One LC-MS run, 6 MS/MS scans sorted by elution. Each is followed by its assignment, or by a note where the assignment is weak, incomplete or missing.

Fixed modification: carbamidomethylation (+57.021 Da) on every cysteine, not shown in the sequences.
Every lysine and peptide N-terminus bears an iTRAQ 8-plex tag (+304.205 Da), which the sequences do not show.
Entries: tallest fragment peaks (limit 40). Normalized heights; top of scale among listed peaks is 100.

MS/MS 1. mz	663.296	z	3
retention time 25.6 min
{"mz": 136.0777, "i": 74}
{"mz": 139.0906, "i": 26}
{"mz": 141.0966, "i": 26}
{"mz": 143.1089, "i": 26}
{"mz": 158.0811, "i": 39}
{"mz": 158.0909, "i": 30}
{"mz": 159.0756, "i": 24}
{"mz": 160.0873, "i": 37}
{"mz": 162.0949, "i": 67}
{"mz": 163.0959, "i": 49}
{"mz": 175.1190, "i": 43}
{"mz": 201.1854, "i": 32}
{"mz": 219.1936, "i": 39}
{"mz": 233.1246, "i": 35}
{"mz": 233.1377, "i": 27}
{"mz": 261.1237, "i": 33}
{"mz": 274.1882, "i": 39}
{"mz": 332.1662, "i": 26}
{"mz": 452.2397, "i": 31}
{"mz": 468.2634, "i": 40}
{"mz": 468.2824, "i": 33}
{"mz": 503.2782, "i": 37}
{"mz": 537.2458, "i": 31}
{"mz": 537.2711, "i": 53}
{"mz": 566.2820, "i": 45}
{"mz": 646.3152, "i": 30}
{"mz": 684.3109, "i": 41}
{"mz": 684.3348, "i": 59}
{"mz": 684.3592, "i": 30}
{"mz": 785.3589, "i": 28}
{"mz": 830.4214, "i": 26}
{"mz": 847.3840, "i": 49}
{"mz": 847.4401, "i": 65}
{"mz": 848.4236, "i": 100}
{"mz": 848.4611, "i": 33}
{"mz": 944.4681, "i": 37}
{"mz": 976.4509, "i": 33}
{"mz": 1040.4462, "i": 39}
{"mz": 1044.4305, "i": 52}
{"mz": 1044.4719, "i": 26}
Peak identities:
m/z 175.1190: y1 +R
m/z 537.2711: y5
m/z 684.3348: y6 +F
m/z 847.3840: y7 +Y
m/z 468.2824: b1 +Y
m/z 785.3589: b4 +SDD
m/z 1044.4305: b7 +SGD
m/z 158.0909: y1-NH3
m/z 136.0777: Y immonium
ID: YSDDSGDPYFTSSSR
How sure: 95%
Also possible: nothing close
Bonds covered: 7 of 14
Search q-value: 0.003
Source protein: ADP-ribosylation factor GTPase-activating protein 3 (ARFGAP3, A0ABI7Y6S8)

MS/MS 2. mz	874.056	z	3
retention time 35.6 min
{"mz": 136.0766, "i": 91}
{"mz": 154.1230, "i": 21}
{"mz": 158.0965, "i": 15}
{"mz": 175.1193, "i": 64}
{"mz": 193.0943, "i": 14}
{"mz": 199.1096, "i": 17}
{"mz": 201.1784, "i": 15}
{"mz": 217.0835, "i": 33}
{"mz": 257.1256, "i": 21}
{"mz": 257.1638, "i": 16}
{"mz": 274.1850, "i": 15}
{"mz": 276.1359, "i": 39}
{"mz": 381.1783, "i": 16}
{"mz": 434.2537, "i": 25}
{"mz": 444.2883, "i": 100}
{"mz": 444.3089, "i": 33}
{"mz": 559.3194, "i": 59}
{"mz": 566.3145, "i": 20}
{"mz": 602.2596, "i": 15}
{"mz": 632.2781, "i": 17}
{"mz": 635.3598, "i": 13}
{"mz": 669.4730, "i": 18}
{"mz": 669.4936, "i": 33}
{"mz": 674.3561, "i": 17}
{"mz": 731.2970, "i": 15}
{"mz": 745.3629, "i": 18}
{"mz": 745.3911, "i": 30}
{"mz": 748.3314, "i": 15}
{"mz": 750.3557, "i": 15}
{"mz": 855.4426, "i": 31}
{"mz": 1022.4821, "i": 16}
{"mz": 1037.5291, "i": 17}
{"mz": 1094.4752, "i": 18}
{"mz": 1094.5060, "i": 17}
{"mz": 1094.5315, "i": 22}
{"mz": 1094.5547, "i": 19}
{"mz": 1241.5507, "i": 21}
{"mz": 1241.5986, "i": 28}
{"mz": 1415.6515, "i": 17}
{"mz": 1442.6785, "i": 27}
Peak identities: -
ID: no confident match

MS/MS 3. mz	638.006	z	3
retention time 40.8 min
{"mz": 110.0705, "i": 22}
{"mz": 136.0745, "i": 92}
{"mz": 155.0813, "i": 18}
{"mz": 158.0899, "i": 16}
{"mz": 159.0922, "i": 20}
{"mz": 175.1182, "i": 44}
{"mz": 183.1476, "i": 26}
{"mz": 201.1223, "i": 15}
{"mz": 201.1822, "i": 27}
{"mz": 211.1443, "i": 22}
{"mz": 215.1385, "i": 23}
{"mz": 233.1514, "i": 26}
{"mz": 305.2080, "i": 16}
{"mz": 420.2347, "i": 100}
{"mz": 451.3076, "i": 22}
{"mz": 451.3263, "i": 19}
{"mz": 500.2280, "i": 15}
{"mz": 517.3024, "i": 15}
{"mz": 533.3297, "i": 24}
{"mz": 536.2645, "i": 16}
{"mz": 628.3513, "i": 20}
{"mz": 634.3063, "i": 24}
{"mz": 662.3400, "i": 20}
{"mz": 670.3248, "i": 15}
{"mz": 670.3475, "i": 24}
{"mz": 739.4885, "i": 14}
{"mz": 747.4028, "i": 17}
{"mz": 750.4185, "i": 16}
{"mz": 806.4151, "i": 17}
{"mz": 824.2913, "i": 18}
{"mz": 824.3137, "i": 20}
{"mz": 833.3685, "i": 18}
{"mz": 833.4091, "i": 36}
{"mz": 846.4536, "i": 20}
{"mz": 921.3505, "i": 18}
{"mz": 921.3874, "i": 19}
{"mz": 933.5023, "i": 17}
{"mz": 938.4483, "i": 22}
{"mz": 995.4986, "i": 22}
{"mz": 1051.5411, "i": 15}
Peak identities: -
ID: unassigned

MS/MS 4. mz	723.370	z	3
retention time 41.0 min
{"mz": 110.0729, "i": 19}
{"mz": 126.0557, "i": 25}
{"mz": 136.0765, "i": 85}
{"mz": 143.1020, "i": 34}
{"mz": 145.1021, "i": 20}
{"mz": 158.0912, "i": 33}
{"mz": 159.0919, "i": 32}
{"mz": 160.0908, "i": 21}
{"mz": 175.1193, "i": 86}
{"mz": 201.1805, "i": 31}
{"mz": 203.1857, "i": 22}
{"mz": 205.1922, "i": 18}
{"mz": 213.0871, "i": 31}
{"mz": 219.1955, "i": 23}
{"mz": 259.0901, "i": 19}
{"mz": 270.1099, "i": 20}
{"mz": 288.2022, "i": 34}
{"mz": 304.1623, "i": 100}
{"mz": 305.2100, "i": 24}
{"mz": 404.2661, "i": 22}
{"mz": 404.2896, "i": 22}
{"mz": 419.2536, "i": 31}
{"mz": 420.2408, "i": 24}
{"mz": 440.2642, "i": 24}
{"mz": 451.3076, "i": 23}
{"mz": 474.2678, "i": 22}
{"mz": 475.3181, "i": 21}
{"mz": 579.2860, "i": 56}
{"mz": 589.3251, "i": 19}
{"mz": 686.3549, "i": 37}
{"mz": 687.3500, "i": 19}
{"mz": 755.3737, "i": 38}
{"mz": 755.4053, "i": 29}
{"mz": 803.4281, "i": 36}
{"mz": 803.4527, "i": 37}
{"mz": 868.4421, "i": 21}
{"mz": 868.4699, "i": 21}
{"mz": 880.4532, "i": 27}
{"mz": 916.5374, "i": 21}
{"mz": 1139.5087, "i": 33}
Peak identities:
m/z 175.1193: y1 +R
m/z 160.0908: y3²⁺ +SG
m/z 579.2860: y5 +PY
m/z 1139.5087: y10
m/z 419.2536: b1 +N
m/z 803.4527: b5
m/z 916.5374: b6 +L
m/z 158.0912: y1-NH3
m/z 136.0765: Y immonium
m/z 305.2100: whole tag
ID: NLGVDLLPGYQDPYSGR
How sure: 55%
Also possible: nothing close

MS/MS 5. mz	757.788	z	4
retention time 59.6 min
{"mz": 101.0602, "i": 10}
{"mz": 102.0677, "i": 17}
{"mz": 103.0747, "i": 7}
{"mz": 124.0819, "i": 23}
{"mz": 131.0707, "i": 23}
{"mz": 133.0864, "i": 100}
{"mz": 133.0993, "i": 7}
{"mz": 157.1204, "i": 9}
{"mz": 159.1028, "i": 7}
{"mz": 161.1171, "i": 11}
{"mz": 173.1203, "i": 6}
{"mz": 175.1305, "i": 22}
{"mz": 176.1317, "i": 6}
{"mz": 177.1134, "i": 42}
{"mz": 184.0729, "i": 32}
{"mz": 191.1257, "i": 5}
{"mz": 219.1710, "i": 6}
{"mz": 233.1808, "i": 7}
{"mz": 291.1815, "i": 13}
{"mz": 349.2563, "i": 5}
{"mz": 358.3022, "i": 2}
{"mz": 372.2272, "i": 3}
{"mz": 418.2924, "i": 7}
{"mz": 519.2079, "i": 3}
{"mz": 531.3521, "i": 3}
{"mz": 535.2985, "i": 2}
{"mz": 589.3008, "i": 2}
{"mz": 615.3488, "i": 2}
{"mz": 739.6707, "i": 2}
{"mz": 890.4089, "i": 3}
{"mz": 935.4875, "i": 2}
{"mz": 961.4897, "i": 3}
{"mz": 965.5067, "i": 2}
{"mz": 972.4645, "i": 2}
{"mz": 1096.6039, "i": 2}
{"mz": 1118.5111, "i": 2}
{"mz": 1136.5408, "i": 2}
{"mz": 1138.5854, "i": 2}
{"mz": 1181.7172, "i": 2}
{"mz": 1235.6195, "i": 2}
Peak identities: -
ID: no confident match

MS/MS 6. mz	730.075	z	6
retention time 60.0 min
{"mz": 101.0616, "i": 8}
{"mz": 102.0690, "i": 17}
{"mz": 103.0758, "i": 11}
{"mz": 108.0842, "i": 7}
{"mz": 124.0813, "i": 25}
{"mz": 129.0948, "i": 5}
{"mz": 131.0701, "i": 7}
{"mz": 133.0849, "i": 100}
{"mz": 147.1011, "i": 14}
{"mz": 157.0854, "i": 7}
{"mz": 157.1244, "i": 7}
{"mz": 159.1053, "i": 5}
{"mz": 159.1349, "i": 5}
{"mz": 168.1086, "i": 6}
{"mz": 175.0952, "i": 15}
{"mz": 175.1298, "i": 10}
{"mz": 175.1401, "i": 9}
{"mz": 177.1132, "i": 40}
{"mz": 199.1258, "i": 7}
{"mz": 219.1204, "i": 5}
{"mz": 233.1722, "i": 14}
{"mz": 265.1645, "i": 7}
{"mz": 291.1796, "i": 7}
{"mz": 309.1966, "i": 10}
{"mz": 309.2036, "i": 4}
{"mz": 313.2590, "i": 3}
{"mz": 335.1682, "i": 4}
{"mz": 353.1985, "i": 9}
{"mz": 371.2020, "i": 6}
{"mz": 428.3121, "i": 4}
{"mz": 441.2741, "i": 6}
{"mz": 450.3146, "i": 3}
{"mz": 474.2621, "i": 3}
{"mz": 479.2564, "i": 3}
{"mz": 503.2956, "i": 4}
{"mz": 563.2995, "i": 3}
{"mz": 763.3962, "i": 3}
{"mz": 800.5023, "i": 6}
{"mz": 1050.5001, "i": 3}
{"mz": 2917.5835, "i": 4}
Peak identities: -
ID: no reliable match

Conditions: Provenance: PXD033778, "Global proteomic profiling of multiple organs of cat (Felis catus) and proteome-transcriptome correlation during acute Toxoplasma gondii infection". The sample was obtained from Felis catus. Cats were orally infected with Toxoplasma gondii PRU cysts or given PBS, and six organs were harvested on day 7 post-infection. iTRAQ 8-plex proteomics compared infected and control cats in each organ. Experimental condition: time: 7 days post-infection. Enzymatic digestion was performed using trypsin. The instrument in this experiment was TripleTOF 5600.